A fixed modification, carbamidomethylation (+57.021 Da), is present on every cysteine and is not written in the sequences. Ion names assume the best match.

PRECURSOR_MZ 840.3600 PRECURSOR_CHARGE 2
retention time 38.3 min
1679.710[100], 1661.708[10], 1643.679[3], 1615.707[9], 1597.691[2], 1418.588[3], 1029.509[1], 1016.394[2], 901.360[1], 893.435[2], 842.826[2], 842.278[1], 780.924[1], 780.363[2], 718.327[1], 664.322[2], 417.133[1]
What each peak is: {"664.322": "y6", "718.327": "y12^2", "901.360": "b7", "1016.394": "b8", "1029.509": "y9", "1679.710": "p"}
ID: EDQYDHLDAADM[+15.9949]LK (90%)
Calculated mass: 1678.7145 Da | Mass error: -5.4 ppm | Backbone bonds with an ion: 4 of 13 | Source protein: Heat shock 70 kDa protein 4 (HSPA4, E1BBY7) | Residues: 720-733 | Observed mass: 1678.705 Da | Stretches of unproven order: E1-D2, Q3-D5, H6-L7, A9-K14

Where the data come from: Sample species: Bos taurus. Recorded for this sample: material: pool of 4 embryos; time: 4-6 cell stage. Protease used: trypsin. MS instrument: timsTOF.